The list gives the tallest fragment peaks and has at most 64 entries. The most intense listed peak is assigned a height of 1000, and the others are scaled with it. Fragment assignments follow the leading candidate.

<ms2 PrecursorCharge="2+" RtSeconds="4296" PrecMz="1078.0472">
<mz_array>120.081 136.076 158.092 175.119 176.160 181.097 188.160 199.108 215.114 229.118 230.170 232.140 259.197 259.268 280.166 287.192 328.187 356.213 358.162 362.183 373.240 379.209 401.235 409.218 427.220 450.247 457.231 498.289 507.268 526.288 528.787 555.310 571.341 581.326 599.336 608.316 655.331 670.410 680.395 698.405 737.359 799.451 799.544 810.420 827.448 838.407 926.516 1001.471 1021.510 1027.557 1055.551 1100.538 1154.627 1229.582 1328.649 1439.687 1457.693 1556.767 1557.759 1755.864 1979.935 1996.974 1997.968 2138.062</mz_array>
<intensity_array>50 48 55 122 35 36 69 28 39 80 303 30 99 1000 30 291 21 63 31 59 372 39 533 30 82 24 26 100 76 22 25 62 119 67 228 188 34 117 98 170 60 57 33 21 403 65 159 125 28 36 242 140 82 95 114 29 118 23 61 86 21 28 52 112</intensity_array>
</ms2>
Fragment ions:
120.081	imm. F
136.076	imm. Y
158.092	y1-NH3
175.119	y1
181.097	PT-H2O internal
199.108	PT internal
215.114	y2-NH3
229.118	VE internal
230.170	whole tag
232.140	y2
259.197	a1
287.192	b1
328.187	VEV internal
358.162	EVE internal
362.183	y3-NH3
373.240	a2
379.209	y3
401.235	b2
427.220	PTVE internal
450.247	y4
457.231	VEVE internal
498.289	b3
507.268	y5
526.288	PTVEV internal
571.341	a4
581.326	b4-H2O
599.336	b4
608.316	y6
655.331	PTVEVE internal
670.410	a5
680.395	b5-H2O
698.405	b5
737.359	y7
799.451	a6
810.420	b6-NH3
827.448	b6
838.407	y8
926.516	b7
1001.471	y9
1027.557	a8
1055.551	b8
1100.538	y10
1154.627	b9
1229.582	y11
1328.649	y12
1439.687	y13-H2O
1457.693	y13
1556.767	y14
Candidate: [TMT6plex]-GNPTVEVEVYTETGAFGR (confidence 0.99)
Mods: a TMT 6/10/11-plex tag on the N-terminus | Formula: C92[13C]4H148N23[15N]O32 | Calculated monoisotopic mass: 2154.0796 Da | Precursor error: +0.1 ppm | Matched intensity: 76% | Cleavages seen: 17 of 17 | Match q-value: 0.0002

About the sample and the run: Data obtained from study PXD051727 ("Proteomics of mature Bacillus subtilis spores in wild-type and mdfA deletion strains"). Organism of origin: Bacillus subtilis PY79. Sample conditions: strain: PY79; material: mature spores; extract: high pH reversed-phase peptide fraction; fraction: 2. The protein sample was treated with trypsin for digestion. Acquisition instrument: Orbitrap Fusion.